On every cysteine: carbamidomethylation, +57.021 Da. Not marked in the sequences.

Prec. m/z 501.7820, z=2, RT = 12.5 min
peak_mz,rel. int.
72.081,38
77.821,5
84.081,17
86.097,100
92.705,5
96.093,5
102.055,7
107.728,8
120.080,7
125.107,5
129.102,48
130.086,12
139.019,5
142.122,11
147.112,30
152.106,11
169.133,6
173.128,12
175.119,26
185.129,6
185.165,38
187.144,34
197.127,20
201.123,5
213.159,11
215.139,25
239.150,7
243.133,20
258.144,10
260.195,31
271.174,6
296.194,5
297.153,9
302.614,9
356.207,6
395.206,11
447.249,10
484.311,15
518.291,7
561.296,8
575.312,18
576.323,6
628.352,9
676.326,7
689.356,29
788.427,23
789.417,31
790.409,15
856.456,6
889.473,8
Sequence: LTVNGAAQTK
Est. probability: 0.99
Monoisotopic mass: 1001.5506 Da; Precursor error: -1.1 ppm; Matched intensity: 56%; Bonds covered: 7 of 9; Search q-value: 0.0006; Protein match: Uncharacterized protein (ASPBRDRAFT_201675, A0A1L9U1N3); Position in protein: 571-580; Precursor neutral mass: 1001.549 Da; Order not fixed by the main ion series: A7-T9
Annotated peaks:
* 72.081 = imm V
* 84.081 = imm K-NH3
* 86.097 = imm L/I
* 129.102 = y1-H2O
* 130.086 = y1-NH3
* 147.112 = y1
* 173.128 = TV-CO internal
* 187.144 = a2
* 197.127 = b2-H2O
* 201.123 = TV internal
* 215.139 = b2
* 296.194 = b3-H2O
* 447.249 = y4
* 518.291 = y5
* 575.312 = y6
* 689.356 = y7
* 788.427 = y8
* 856.456 = b9
* 889.473 = y9

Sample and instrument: Sample source (organism): Aspergillus brasiliensis CBS 101740. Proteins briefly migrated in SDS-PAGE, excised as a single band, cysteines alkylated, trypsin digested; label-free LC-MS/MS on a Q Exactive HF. Conditions of this sample: strain: CBS 101740; material: conidia; treatment: pulsed light; dose: 1.24 J/cm2. Digest: trypsin. Acquired on Q Exactive HF.